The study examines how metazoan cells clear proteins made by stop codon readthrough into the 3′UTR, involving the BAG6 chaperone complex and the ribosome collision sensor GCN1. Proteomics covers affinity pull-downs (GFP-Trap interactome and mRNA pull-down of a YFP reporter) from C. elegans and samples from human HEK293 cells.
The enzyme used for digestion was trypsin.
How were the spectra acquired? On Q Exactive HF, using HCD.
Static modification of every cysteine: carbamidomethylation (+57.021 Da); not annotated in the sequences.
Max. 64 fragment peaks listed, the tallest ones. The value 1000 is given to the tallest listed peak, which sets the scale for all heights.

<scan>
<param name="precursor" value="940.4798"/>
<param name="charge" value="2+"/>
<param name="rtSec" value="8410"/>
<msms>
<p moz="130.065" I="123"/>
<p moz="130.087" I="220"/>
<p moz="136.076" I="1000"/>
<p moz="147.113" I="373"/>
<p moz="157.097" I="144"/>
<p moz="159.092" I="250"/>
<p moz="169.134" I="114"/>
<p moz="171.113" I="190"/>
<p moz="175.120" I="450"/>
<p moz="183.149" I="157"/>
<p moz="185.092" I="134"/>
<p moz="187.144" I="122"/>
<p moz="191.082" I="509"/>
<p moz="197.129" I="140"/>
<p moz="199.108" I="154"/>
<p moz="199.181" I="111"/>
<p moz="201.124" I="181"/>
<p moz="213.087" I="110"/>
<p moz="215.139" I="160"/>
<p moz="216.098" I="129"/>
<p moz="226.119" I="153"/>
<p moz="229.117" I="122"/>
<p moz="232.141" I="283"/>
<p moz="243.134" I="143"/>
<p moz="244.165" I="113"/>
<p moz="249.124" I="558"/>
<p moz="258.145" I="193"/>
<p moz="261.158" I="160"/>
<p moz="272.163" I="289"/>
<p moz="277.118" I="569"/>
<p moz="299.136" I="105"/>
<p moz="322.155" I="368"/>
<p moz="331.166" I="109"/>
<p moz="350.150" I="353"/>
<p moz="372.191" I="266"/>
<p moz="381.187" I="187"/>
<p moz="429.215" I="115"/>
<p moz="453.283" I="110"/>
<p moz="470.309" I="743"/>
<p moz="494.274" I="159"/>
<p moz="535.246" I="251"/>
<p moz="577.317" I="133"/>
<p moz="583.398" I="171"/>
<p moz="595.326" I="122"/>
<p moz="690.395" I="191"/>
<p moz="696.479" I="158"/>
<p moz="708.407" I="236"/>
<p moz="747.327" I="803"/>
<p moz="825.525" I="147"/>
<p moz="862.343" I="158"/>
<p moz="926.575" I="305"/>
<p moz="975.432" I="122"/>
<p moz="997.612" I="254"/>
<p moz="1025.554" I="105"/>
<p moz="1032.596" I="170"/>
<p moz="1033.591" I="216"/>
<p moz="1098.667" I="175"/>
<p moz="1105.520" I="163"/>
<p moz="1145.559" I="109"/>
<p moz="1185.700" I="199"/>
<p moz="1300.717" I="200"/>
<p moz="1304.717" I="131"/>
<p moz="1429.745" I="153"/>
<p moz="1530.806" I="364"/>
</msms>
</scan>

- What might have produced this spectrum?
  #1 YWTEDSTATEIIPVVR (very strong)

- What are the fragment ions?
  y1 = 175.120, y4 = 470.309, y5 = 583.398, y6 = 696.479, y7 = 825.525, y8 = 926.575, y9 = 997.612, y10 = 1098.667, y11 = 1185.700, y12 = 1300.717, y13 = 1429.745, y14 = 1530.806, b2 = 350.150, y4-NH3 = 453.283, a2 = 322.155, imm(Y) = 136.076, imm(W) = 159.092

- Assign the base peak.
  Identity of m/z 136.076: imm(Y) - the immonium ion of tyrosine.

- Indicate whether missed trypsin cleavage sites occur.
  No missed cleavages.